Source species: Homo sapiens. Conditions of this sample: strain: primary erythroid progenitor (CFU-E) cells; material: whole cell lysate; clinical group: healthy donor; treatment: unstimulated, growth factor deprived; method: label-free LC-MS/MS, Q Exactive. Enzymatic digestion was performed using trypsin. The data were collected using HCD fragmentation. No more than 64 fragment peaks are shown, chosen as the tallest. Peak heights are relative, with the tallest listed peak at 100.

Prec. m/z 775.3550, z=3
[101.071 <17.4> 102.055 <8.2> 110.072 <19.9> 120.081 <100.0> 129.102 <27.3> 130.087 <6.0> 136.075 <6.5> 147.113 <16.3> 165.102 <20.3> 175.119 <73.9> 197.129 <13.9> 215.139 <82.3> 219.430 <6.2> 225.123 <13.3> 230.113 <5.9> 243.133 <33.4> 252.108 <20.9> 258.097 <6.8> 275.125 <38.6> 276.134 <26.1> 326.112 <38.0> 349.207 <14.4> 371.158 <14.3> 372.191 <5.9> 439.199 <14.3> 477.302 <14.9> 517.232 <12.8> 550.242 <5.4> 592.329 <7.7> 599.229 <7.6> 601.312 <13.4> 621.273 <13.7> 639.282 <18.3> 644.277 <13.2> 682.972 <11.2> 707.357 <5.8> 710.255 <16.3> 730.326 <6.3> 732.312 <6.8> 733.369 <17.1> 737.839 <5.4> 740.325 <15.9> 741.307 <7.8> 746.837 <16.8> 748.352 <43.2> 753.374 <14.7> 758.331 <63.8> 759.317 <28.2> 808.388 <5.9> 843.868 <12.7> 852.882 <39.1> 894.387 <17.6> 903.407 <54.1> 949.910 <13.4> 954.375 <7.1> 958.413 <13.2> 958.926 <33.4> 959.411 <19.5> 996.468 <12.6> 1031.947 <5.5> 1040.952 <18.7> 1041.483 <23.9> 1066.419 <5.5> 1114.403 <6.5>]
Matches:
1. ELFQTPDHTEESTTDDKTTK picked at isotope +1 (toss-up, 45%)
2. ELFQ[+0.9840]TPDHTEESTTDDKTTK (toss-up, 45%)
Protein's organism: Homo sapiens
Peak assignments (top candidate): 147.113 = y1 | 349.207 = y3 | 477.302 = y4 | 592.329 = y5 | 707.357 = y6 | 996.468 = y9 | 746.837 = y13(2+) | 852.882 = y15(2+) | 903.407 = y16(2+) | 243.133 = b2 | 758.331 = b13(2+) | 129.102 = y1-18 | 130.087 = y1-17 | 737.839 = y13-18(2+) | 843.868 = y15-18(2+) | 894.387 = y16-18(2+) | 958.926 = y17-17(2+) | 1031.947 = y18-18(2+) | 225.123 = b2-18 | 372.191 = b3-18 | 102.055 = a1 | 215.139 = a2 | 230.113 = internal QT | 276.134 = internal FQ | 101.071 = imm. Q | 110.072 = imm. H | 120.081 = imm. F